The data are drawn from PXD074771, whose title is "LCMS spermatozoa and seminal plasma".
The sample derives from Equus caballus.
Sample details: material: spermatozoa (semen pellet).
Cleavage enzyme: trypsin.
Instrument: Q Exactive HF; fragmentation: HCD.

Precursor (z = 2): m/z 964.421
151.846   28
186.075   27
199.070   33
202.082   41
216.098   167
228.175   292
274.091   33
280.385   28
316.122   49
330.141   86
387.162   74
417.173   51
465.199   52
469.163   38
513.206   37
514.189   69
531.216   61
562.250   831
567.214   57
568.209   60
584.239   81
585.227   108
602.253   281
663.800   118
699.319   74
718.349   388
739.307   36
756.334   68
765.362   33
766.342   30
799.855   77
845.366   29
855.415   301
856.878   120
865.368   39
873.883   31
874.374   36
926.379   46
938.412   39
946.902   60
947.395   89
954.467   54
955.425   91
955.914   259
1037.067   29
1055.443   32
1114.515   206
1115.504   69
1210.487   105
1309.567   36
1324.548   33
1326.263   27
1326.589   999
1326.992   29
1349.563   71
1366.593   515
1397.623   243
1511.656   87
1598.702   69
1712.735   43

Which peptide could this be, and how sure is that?
SQNSNAPDC[+57.0215]VHRPPEGY (prob. 99%)

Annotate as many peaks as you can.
{"b2-NH3": 199.070, "NS internal": 202.082, "b2": 216.098, "NSN internal": 316.122, "b3": 330.141, "NSNA internal": 387.162, "b4": 417.173, "y4": 465.199, "b5-H2O": 513.206, "b5-NH3": 514.189, "b5": 531.216, "y5": 562.250, "b6-H2O": 584.239, "b6-NH3": 585.227, "b6": 602.253, "y11^2": 663.800, "y6": 718.349, "y13^2": 756.334, "y14^2": 799.855, "b15^2": 845.366, "y7": 855.415, "y15^2": 856.878, "b16-NH3^2": 865.368, "b16^2": 873.883, "y8": 954.467, "prec-H2O^2": 955.425, "prec-NH3^2": 955.914, "y9": 1114.515, "b11": 1210.487, "y11-NH3": 1309.567, "y11": 1326.589, "b12-NH3": 1349.563, "b12": 1366.593, "y12": 1397.623, "y13": 1511.656, "y14": 1598.702, "y15": 1712.735}

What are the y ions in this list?
y4, y5, y6, y7, y8, y9, y11, y12, y13, y14 and y15.

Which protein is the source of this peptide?
Lactotransferrin (LTF, O77811), residues 423 to 439.